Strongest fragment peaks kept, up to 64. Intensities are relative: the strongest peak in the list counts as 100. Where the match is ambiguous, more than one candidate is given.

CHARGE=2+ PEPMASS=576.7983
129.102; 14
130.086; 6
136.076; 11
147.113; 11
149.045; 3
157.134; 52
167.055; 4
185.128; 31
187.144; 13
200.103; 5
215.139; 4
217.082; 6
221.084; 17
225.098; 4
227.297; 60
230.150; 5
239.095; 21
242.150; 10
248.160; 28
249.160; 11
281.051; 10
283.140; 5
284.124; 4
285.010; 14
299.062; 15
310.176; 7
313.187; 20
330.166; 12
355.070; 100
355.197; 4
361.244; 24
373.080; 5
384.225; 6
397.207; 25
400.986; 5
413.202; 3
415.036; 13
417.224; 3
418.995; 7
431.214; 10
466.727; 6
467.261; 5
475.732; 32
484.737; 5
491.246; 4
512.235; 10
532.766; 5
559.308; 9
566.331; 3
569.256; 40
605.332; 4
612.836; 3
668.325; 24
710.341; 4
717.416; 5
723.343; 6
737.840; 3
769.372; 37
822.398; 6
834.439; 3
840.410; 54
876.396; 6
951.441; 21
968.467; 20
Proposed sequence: ALQATVGN[+0.9840]SYK (confidence 99%)
Protein match: Lysosome-associated membrane glycoprotein 1 (LAMP1, P11279)
Measured neutral mass: 1151.582 Da
Stretches of unproven order: A1-L2
Peaks accounted for:
- 129.102: y1-H2O
- 130.086: y1-NH3
- 136.076: imm Y
- 147.113: y1
- 157.134: a2
- 185.128: b2
- 200.103: QA internal
- 242.150: LQ internal
- 310.176: y2
- 313.187: b3
- 384.225: b4
- 397.207: y3
- 467.261: b5-H2O
- 475.732: y9-H2O++
- 484.737: y9++
- 512.235: y4
- 532.766: y10-NH3++
- 566.331: b6-H2O
- 569.256: y5
- 668.325: y6
- 769.372: y7
- 822.398: y8-H2O
- 840.410: y8
- 951.441: y9-NH3
- 968.467: y9

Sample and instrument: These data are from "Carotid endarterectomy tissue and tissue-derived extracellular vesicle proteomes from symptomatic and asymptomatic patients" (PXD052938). The sample under study is from Homo sapiens. The proteins were cleaved with trypsin. Instrument: Orbitrap Exploris 480 (fragmentation by HCD).